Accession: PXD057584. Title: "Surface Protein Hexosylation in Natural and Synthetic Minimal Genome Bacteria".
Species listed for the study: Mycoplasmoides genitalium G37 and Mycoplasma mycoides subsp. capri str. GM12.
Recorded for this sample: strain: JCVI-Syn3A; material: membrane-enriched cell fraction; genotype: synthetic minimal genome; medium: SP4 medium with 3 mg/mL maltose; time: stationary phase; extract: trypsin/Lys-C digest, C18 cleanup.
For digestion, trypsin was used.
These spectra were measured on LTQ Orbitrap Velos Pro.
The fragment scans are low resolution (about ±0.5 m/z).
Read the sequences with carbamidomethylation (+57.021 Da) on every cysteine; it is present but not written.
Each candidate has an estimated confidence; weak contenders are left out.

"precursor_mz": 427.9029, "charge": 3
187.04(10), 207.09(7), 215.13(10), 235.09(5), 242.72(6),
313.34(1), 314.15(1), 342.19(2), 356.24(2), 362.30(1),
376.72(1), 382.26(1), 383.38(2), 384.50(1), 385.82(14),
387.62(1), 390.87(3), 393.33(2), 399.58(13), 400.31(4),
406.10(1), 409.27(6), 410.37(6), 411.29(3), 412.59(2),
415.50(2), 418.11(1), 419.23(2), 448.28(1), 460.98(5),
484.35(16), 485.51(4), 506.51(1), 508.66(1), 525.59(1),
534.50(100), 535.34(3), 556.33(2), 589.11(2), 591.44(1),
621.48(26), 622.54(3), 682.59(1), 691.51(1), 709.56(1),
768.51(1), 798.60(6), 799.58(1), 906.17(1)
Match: DVFGHEIPVLR
P(correct): 98%
PTMs: none
Chemical formula: C59H92N16O16
Calculated mass: 1280.6877 Da
Precursor error: -0.7 ppm
Explained intensity: 61%
Cleavages seen: 4 of 10
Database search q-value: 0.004
Neutral mass: 1280.687 Da
Residues whose order the peaks leave open: D1-V2, H5-I7, P8-R11
Matched peaks:
187.04(10) a(2), 207.09(7) ?, 215.13(10) b(2), 235.09(5) ?, 242.72(6) y(4)++,
313.34(1) ?, 314.15(1) ?, 342.19(2) ?, 356.24(2) ?, 362.30(1) ?,
376.72(1) ?, 382.26(1) ?, 383.38(2) ?, 384.50(1) ?, 385.82(14) ?,
387.62(1) ?, 390.87(3) b(7)-H2O++, 393.33(2) ?, 399.58(13) b(7)++, 400.31(4) ?,
406.10(1) ?, 409.27(6) ?, 410.37(6) ?, 411.29(3) ?, 412.59(2) ?,
415.50(2) ?, 418.11(1) ?, 419.23(2) b(4), 448.28(1) ?, 460.98(5) y(8)++,
484.35(16) y(4), 485.51(4) y(4) iso1, 506.51(1) ?, 508.66(1) ?, 525.59(1) ?,
534.50(100) y(9)++, 535.34(3) ?, 556.33(2) ?, 589.11(2) ?, 591.44(1) ?,
621.48(26) ?, 622.54(3) ?, 682.59(1) ?, 691.51(1) ?, 709.56(1) ?,
768.51(1) ?, 798.60(6) b(7), 799.58(1) b(7) iso1, 906.17(1) ?